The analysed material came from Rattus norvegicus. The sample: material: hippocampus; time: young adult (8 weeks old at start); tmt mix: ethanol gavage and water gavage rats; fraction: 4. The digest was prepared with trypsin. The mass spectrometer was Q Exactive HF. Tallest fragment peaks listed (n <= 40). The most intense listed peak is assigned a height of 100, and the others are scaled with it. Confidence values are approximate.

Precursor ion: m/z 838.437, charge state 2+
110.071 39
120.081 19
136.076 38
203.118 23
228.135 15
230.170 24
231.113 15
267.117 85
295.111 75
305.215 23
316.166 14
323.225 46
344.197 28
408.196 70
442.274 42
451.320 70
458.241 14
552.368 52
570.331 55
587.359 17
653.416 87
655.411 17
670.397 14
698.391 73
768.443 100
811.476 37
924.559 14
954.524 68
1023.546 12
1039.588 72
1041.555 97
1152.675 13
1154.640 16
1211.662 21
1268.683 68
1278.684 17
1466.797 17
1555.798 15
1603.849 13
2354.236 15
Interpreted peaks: y1 = 451.320, y2 = 552.368, y3 = 653.416, y4 = 768.443, y5 = 954.524, y6 = 1041.555, y7 = 1154.640, y8 = 1211.662, y9 = 1268.683, b2 = 295.111, b3 = 408.196, y6-H2O = 1023.546, b2-CH4SO = 231.113, b3-CH4SO = 344.197, b5-CH4SO = 458.241, a2 = 267.117, internal-IGG = 228.135, Imm-F = 120.081, tag ion = 305.215
Top candidate: M[+15.9949]FIGGLSWDTTK[+304.2071] 99%
Modifications: oxidation on M1 and a TMTpro tag on K12
Bond coverage: 10 of 11
Neutral mass: 1674.859 Da
Order not shown by the fragments: M1-F2